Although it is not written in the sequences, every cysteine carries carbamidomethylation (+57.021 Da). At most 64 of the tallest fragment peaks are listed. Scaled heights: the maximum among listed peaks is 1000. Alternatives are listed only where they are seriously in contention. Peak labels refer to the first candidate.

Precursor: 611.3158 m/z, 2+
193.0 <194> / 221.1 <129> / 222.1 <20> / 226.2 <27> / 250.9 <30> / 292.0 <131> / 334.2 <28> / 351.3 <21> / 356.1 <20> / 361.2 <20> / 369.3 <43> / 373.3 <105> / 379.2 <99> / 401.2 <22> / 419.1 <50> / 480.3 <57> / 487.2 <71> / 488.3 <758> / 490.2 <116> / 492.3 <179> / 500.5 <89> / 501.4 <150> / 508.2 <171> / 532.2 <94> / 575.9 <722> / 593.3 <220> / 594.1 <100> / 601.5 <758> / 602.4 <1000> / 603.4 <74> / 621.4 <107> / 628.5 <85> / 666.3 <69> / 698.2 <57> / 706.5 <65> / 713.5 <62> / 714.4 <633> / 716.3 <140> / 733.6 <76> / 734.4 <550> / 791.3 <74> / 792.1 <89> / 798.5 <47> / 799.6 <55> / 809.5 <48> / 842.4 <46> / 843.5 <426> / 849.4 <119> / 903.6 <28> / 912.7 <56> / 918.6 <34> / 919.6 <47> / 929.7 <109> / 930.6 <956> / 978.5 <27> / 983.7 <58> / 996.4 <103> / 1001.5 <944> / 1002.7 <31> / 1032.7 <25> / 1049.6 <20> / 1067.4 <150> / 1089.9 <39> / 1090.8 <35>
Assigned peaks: 226.2 y2, 373.3 y3, 488.3 y4, 601.5 y5, 714.4 y6, 843.5 y7, 930.6 y8, 1001.5 y9, 501.4 y9++, 221.1 b2, 292.0 b3, 379.2 b4, 508.2 b5, 621.4 b6, 734.4 b7, 849.4 b8, 996.4 b9, 1067.4 b10, 492.3 y9-H2O++, 361.2 b4-H2O, 490.2 b5-H2O, 716.3 b7-H2O, 978.5 b9-H2O, 1049.6 b10-H2O, 193.0 a2, 351.3 a4, 480.3 a5, 602.4 parent-H2O++
Sequence: GYASELIDFAK[Label:13C(6)15N(2)]
Confidence: very strong
Other candidates: none
Modifications: a heavy SILAC label on K11
Molecular formula: C50[13C]6H84N10[15N]2O18
Calculated mass: 1220.6169 Da
Explained intensity: 74%
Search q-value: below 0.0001
Protein's organism: Staphylococcus aureus

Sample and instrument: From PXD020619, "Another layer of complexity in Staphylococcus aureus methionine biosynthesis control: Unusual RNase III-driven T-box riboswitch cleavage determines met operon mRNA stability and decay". Taxon: Staphylococcus aureus subsp. aureus str. Newman. The digest was prepared with trypsin. The fragment scans are low resolution (about ±0.5 m/z).